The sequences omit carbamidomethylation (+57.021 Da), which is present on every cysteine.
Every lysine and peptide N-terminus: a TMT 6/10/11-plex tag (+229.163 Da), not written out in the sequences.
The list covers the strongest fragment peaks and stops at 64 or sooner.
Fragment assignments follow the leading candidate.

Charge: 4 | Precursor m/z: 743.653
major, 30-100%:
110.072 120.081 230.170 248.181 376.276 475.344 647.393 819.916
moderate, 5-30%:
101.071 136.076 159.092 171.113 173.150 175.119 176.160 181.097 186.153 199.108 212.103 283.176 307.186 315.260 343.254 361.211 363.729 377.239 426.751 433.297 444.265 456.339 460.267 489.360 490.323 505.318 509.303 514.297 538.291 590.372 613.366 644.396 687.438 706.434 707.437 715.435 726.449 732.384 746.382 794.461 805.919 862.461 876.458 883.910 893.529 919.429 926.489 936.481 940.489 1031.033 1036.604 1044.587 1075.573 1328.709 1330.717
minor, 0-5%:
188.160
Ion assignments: [(376.276, "y1 +K"), (475.344, "y2 +V"), (590.372, "y3 +D"), (647.393, "y4 +G"), (794.461, "y5 +F"), (893.529, "y6 +V"), (343.254, "b1 +L"), (456.339, "b2 +L"), (746.382, "b13^2+"), (819.916, "b14^2+ +F"), (876.458, "b15^2+ +I"), (940.489, "b16^2+ +Q"), (1031.033, "b18-17^2+"), (315.260, "a1"), (101.071, "imm(Q)"), (120.081, "imm(F)"), (136.076, "imm(Y)"), (230.170, "cleaved tag")]
Candidate peptides:
1. LLCGGGAAADRGYFIQPTVFGDVK at M+1 (confidence 0.99)
PTMs: only the fixed ones | Calculated mass: 2969.5839 Da | Backbone bonds with an ion: 12 of 23 | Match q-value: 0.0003 | Residues whose order the peaks leave open: C3-Y13, P17-T18

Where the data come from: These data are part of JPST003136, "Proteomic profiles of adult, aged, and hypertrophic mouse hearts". Taxonomy: Mus musculus. The sample: strain: C57BL/6J; material: heart left ventricle. Proteolysis was carried out with trypsin. Measured on Q Exactive (HCD).